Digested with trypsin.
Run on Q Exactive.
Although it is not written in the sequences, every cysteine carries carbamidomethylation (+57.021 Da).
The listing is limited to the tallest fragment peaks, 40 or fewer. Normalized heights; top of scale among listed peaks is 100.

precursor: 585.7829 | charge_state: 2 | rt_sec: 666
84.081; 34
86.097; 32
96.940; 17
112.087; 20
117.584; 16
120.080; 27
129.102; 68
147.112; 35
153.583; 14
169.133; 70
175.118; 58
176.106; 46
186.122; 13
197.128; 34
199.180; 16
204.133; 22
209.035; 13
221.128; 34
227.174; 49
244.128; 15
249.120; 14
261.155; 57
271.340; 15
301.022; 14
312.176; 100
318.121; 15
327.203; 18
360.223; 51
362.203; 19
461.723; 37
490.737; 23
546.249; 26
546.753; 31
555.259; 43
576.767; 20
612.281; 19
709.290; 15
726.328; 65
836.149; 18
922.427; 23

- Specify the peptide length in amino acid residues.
  Residues: 10.

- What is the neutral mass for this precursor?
  1169.551 Da, obtained as 2 × (m/z − 1.00728).

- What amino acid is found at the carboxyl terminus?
  Arginine, R.

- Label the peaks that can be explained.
  175.118 = y1 +R, 312.176 = y2 +H, 555.259 = y4 +QD, 612.281 = y5 +G, 726.328 = y6 +N, 922.427 = y8 +PV, 461.723 = y8++, 249.120 = b2 +FT, 709.290 = y6-NH3, 221.128 = a2, 576.767 = p-H2O++, 112.087 = R-NH3 immonium, 120.080 = F immonium

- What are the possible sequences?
    FTPVNGQDHR (99%)

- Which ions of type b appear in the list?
  b2.

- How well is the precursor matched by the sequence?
  By calculation the m/z is 585.7862, which means an error of -5.6 ppm.